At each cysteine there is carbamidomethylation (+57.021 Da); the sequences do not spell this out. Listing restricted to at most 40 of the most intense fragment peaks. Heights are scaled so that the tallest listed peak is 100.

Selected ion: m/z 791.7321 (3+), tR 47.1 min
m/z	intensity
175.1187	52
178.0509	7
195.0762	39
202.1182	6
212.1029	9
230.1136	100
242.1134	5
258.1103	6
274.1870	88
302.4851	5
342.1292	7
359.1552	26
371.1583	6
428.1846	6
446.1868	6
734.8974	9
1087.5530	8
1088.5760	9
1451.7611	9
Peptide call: TQESAGPSFPGARPQVTSTAEVR, probability 0.90
PTMs: none; Theoretical neutral mass: 2372.1721 Da; Precursor mass error: +1.0 ppm; Explained intensity: 80%; Measured neutral mass: 2372.174 Da
Labelled peaks:
175.1187	52	y1
178.0509	7	?
195.0762	39	?
202.1182	6	y3++
212.1029	9	b2-H2O
230.1136	100	b2
242.1134	5	GPS internal
258.1103	6	QE internal
274.1870	88	y2
302.4851	5	?
342.1292	7	b3-NH3
359.1552	26	b3
371.1583	6	?
428.1846	6	?
446.1868	6	b4
734.8974	9	y14++
1087.5530	8	?
1088.5760	9	?
1451.7611	9	y14-NH3

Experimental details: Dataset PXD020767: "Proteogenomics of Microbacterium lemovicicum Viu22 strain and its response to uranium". The material is from Microbacterium sp. LEw-1055. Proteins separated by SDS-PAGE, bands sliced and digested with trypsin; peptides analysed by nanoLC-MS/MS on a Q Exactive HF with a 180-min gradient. Digestion enzyme: trypsin. Instrument: Q Exactive HF.